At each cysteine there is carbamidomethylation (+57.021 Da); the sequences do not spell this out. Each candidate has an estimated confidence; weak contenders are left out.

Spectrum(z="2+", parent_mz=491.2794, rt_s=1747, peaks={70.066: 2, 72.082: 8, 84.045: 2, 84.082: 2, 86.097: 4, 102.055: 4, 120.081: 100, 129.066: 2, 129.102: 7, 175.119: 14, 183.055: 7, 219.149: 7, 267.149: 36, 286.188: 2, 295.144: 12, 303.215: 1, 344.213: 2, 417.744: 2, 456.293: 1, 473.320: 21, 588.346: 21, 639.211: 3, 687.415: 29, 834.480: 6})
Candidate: FFVDGLKR (confident)
Formula: C47H72N12O11
Cleavages seen: 6 of 7
Taxon: Leishmania mexicana
Measured neutral mass: 980.544 Da
Stretches of unproven order: G5-L6
Annotation:
120.081 imm(F)
267.149 a2
687.415 y6
473.320 y4
588.346 y5
175.119 y1
295.144 b2
72.082 imm(V)
834.480 y7
86.097 imm(L/I)
344.213 y6++
84.082 imm(K-NH3)
286.188 y2-NH3
417.744 y7++
456.293 y4-NH3
303.215 y2

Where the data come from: Material from Leishmania mexicana MHOM/GT/2001/U1103 was analysed. Conditions of this sample: run type: fraction series; time: promastigote stage; material: deflagellated cell bodies; extract: detergent-soluble (1% octylglucoside supernatant); fraction: gel slice 3. The enzyme used for digestion was trypsin. The spectra were recorded on Q Exactive.